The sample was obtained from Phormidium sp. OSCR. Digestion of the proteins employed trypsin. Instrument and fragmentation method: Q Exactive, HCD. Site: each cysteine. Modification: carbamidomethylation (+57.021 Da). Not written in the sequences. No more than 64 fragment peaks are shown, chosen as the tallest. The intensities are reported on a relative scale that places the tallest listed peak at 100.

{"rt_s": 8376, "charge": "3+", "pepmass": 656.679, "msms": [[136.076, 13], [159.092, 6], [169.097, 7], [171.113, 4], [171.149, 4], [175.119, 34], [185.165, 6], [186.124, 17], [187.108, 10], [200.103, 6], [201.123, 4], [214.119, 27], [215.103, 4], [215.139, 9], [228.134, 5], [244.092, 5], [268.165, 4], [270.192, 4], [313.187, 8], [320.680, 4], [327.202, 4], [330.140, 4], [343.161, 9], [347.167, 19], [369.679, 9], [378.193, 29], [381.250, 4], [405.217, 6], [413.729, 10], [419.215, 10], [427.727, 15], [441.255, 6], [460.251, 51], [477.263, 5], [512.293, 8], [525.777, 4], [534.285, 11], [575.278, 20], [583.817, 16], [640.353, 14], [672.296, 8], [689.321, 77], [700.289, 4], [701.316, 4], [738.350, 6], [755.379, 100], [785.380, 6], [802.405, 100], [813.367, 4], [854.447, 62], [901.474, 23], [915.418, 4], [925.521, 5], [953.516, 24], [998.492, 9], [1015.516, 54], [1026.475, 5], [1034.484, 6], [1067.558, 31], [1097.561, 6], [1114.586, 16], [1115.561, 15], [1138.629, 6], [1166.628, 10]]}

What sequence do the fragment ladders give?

Precursor (3+) at m/z 656.679: neutral mass 1967.015 Da.

Stepping through the y ions from the C-terminus, beginning from water plus a proton (19.018):
y1 175.119: +156.101 = R
y3 347.167: +172.048 = a mass that would fit D + G
y4 460.251: +113.084 = L/I
y5 575.278: +115.027 = D
y6 689.321: +114.043 = N
y7 802.405: +113.084 = L/I
y8 901.474: +99.069 = V
y9 1015.516: +114.042 = N
y10 1114.586: +99.070 = V
Between the last y ion and the whole peptide (MH+): 853.44 = residues not identified by this step

b fragments, read from the N-terminus, starting with one proton (1.007):
b2 270.192: +269.185 = a mass that would fit L/I + R
b4 441.255: +171.063 = a mass that would fit G + N
b5 512.293: +71.038 = A
b6 640.353: +128.060 = Q
b7 755.379: +115.026 = D
b8 854.447: +99.068 = V
b9 953.516: +99.069 = V
b10 1067.558: +114.042 = N
b11 1166.628: +99.070 = V

Result: [gap 269.185][gap 171.063]AQDVVNVLNDL[gap 172.048]R, incomplete where a mass is shown. Mass does not tell L from I, so L stands for either.

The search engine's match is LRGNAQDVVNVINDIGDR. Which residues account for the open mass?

- LR: calculated 269.185, observed 269.185
- GN: calculated 171.064, observed 171.063
- GD: calculated 172.048, observed 172.048
Calculated mass 1967.018 Da; observed 1967.015 Da.

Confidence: firm, 99%
Fragment assignments:
  755.379 b7
  802.405 y7
  689.321 y6
  854.447 b8
  1015.516 y9
  460.251 y4
  175.119 y1
  1067.558 b10
  378.193 b7^2+
  214.119 int. VN
  953.516 b9
  901.474 y8
  575.278 y5
  347.167 y3
  186.124 int. VN-28
  1114.586 y10
  583.817 b11^2+
  427.727 b8^2+
  640.353 b6
  534.285 b10^2+
  187.108 int. DV-28
  419.215 b8-17^2+
  1166.628 b11
  369.679 b7-17^2+
  343.161 int. QDV
  998.492 y9-17
  512.293 b5
  313.187 int. VVN
  672.296 y6-17
  441.255 b4
  1138.629 a11
  738.350 b7-17
  1097.561 y10-17
  785.380 y7-17
  200.103 int. AQ
  925.521 a9
  477.263 b9^2+
  244.092 int. QD
  228.134 int. IN
  171.113 int. IG
  327.202 int. NVI
  215.103 int. DV
  330.140 y3-17
  270.192 b2
  320.680 b6^2+